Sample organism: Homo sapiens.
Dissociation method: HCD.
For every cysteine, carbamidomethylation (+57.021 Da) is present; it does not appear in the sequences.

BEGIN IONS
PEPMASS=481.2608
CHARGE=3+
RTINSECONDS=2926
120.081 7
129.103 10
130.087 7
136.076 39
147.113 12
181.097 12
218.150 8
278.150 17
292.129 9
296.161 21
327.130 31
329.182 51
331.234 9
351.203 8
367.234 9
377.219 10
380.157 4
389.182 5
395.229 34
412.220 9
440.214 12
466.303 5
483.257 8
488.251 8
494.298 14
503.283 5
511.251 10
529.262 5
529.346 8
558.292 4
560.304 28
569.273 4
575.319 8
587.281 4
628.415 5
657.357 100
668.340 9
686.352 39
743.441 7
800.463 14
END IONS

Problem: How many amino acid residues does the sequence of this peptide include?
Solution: Residues: 14.

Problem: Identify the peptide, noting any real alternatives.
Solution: YQPPTVVPGGDLAK
Reliability: 99%
Not ruled out: -

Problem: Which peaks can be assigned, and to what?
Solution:
  129.103 y1-H2O
  130.087 y1-NH3
  136.076 Imm-Y
  147.113 y1
  218.150 y2
  278.150 internal PPT-H2O
  292.129 b2
  296.161 internal PPT
  327.130 internal PGGD
  329.182 y7++
  331.234 y3
  389.182 b3
  395.229 internal PPTV
  440.214 internal PGGDL
  494.298 internal PPTVV
  503.283 y5
  511.251 internal PGGDLA
  560.304 y6
  569.273 b5-H2O
  587.281 b5
  657.357 y7
  668.340 b6-H2O
  686.352 b6

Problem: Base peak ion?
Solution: m/z 657.357 is y7: the last 7 residues (PGGDLAK), charge 1+.